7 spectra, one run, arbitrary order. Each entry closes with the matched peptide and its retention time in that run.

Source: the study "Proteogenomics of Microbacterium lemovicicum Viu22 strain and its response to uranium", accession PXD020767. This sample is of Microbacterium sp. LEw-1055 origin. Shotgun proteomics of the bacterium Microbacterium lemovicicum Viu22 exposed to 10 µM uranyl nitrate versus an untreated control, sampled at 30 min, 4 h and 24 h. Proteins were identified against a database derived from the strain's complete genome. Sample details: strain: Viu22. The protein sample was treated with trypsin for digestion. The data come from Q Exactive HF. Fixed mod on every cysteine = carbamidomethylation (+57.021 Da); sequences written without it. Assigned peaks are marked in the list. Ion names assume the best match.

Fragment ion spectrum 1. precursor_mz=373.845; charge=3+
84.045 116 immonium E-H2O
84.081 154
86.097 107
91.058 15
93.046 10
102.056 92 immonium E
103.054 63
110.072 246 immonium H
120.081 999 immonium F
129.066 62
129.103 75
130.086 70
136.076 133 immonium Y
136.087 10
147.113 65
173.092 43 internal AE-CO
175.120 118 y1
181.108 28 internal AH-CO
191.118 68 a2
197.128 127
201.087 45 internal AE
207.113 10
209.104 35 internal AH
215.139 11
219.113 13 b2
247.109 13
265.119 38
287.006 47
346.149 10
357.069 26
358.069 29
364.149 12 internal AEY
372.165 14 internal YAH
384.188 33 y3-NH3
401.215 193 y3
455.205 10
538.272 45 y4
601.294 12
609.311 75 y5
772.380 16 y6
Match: FAEYAHPER
Match confidence: 99%
Retention time: 26.7 min

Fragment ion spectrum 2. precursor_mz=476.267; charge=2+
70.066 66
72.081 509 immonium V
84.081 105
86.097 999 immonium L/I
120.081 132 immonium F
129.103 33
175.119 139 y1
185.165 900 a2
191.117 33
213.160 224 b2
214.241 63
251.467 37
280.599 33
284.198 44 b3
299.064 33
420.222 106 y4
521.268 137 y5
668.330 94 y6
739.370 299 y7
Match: VIAFTGSTR
Match confidence: 99%
Retention time: 44.3 min

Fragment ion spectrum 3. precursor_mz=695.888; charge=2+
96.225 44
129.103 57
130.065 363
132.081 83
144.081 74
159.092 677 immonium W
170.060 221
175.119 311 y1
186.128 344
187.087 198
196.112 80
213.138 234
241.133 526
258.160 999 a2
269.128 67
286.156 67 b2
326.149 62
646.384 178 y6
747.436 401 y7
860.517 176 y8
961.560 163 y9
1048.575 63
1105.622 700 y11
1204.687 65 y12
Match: WVGSTITGTVTLR
Match confidence: 99%
Retention time: 80.7 min

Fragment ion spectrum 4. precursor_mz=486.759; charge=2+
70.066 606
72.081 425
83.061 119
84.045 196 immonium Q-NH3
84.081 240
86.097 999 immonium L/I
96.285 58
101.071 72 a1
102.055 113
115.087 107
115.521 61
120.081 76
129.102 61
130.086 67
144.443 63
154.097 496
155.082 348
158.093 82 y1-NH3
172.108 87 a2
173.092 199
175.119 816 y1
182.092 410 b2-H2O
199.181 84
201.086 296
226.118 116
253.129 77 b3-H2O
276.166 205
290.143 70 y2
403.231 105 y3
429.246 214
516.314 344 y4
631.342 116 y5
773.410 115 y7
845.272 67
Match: QAAADLIDR
Match confidence: 99%
Retention time: 43.5 min

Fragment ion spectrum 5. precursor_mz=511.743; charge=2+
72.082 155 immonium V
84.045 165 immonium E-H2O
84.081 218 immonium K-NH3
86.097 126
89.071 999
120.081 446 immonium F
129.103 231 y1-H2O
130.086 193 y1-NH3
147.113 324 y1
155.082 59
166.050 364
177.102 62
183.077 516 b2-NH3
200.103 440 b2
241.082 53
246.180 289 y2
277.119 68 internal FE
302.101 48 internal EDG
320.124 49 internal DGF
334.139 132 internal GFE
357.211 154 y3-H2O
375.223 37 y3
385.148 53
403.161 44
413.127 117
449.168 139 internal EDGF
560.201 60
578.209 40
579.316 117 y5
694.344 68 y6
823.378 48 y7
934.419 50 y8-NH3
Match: AQEDGFEVK
Match confidence: 99%
Retention time: 37.8 min

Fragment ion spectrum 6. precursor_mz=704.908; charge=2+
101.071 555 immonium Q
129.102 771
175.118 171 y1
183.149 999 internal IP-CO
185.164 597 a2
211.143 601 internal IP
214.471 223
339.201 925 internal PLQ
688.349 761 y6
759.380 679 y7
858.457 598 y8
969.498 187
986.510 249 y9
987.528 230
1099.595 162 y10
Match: VIPLQVAGAFHTR
Match confidence: 99%
Retention time: 72.2 min

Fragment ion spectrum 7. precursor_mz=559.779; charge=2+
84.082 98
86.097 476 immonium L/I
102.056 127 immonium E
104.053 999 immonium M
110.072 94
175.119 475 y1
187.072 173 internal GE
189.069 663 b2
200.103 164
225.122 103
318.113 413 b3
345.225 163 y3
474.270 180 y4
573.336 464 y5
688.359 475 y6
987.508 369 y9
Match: MGELDVEVAR
Match confidence: 99%
Retention time: 60.9 min